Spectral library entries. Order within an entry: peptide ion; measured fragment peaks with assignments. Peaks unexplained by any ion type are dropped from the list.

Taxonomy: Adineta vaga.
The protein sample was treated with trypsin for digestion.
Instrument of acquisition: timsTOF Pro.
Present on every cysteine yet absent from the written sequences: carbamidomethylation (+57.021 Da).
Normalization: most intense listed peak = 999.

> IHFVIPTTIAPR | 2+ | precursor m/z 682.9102
(223.16,52) (a2) / (251.15,266) (b2) / (257.14,32) (internal HF-CO) / (285.13,30) (internal HF) / (343.21,37) (y3) / (380.21,42) (b3-H2O) / (384.21,38) (internal HFV) / (398.22,428) (b3) / (469.29,69) (a4) / (497.29,330) (b4) /
(582.38,67) (a5) / (610.37,206) (b5) / (626.37,281) (y11++) / (658.39,29) (y6) / (737.43,35) (y7-H2O) / (755.44,999) (y7) / (868.53,326) (y8) / (967.59,514) (y9) / (1114.66,511) (y10)
Confidence in the match: 99%

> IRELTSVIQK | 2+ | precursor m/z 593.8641
(258.15,287) (y2-NH3) / (275.17,101) (y2) / (512.31,146) (b4) / (585.35,494) (precursor-NH3++) / (613.36,107) (b5) / (672.41,113) (a6) / (682.39,119) (b6-H2O) / (700.40,486) (b6) / (771.47,546) (y7-NH3) / (799.47,999) (b7) /
(884.56,447) (a8) / (912.55,747) (b8) / (1040.60,386) (b9)
Confidence in the match: 99%

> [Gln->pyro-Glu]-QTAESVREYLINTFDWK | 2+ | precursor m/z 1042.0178
(333.19,999) (y2) / (430.21,191) (y3-H2O) / (448.22,355) (y3) / (449.21,146) (internal REY) / (595.29,486) (y4) / (696.33,308) (y5) / (810.38,346) (y6) / (835.93,266) (y13++) / (884.41,264) (b8) / (1033.01,246) (precursor-H2O++) /
(1160.56,334) (b10) / (1273.64,279) (b11)
Confidence in the match: 99%

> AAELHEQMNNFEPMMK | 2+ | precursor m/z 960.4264
(409.20,86) (y3) / (494.27,157) (a5) / (506.25,999) (y4) / (522.26,272) (b5) / (651.31,410) (b6) / (707.81,127) (b12++) / (708.31,138) (b12++ M+1) / (768.33,365) (y12++) / (768.83,483) (y12++ M+1) / (779.37,284) (b7) /
(824.87,98) (y13++) / (825.37,153) (y13++ M+1) / (880.39,90) (y14-H2O++) / (889.40,120) (y14++) / (896.40,212) (y7) / (910.41,166) (b8) / (951.91,229) (precursor-NH3++) / (1010.43,172) (y8) / (1141.47,77) (y9) / (1398.57,76) (y11) /
(1414.61,75) (b12)
Confidence in the match: 99%